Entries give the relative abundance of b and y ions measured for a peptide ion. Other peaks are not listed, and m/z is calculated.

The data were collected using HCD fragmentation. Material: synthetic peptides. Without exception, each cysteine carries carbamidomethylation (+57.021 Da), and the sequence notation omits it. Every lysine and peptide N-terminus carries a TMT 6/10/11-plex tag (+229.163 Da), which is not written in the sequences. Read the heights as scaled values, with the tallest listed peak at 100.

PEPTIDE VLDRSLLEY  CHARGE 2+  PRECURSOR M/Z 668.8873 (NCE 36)
182.081|18 y1
311.124|5 y2
329.239|29 b1
357.229|27 b4^2
400.745|18 b5^2
424.208|1 y3
442.323|16 b2
457.287|22 b6^2
513.829|39 b7^2
557.350|56 b3
578.350|100 b8^2
713.451|3 b4
780.425|55 y6
800.483|3 b5
895.452|8 y7
913.567|6 b6
1008.536|38 y8
1026.651|8 b7
1155.693|3 b8

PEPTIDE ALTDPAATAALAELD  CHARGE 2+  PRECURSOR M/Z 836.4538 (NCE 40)
134.045|4 y1
247.129|4 y2
301.207|9 b1
414.291|9 b2
515.339|5 b3
630.366|100 b4
727.419|5 b5
798.456|32 b6
869.493|20 b7
970.541|5 b8
1041.578|5 b9
1112.615|8 b10

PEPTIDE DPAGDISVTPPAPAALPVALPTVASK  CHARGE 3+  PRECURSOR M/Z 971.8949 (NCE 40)
345.197|28 b1
376.276|19 y1
416.260|2 y6^2
442.250|2 b2
463.308|24 y2
513.287|6 b3
534.345|24 y3
570.308|4 b4
633.413|11 y4
685.335|51 b5
734.461|6 y5
798.419|22 b6
831.514|100 y6
885.452|30 b7
915.059|1 y17^2
944.598|14 y7
984.520|30 b8
1015.635|11 y8
1085.568|57 b9
1114.703|2 y9
1182.620|2 b10
1211.756|38 y10
1324.840|2 y11
1350.710|8 b12
1563.967|1 y14
1589.837|1 b15

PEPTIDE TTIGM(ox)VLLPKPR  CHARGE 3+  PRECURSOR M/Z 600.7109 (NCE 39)
175.119|13 y1
272.172|14 y2
331.218|18 b1
363.745|37 y4^2
420.287|14 y5^2
432.266|15 b2
476.829|11 y6^2
526.363|11 y7^2
545.350|14 b3
602.371|42 b4
628.392|3 y9^2
629.430|3 y3
684.934|4 y10^2
726.482|100 y4
749.406|26 b5
813.507|3 b11^2
839.566|22 y5
848.475|16 b6
952.651|15 y6
961.559|6 b7
1051.719|4 y7

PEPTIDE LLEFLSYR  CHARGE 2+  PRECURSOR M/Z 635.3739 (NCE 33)
175.119|100 y1
338.182|10 y2
343.254|85 b1
425.214|13 y3
456.338|34 b2
585.381|90 b3
685.367|65 y5
732.449|83 b4
814.409|34 y6
845.533|62 b5
927.493|76 y7
932.565|52 b6
1095.629|14 b7

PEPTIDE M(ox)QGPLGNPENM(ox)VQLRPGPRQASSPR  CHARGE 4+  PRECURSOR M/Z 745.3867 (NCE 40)
175.119|48 y1
272.172|28 y2
359.204|8 y3
377.206|28 b1
446.236|8 y4
449.746|12 y8^2
478.257|4 y9^2
483.939|8 y13^3
505.264|28 b2
516.962|28 y14^3
517.273|28 y5
526.783|76 y10^2
562.286|100 b3
603.988|12 y16^3
604.834|8 y11^2
645.331|36 y6
647.002|12 y17^3
659.338|4 b4
661.376|8 y12^2
679.353|20 y18^3
772.422|24 b5
774.940|28 y14^2
801.433|8 y7
806.420|8 y22^3
825.428|8 y23^3
829.444|44 b6
848.457|8 y15^2
868.114|4 y24^3
898.485|48 y8
905.479|8 y16^2
935.476|16 b24^3
943.487|80 b7
970.000|16 y17^2
1018.526|12 y18^2
1052.560|12 y10
1104.059|8 y20^2
1169.582|12 b9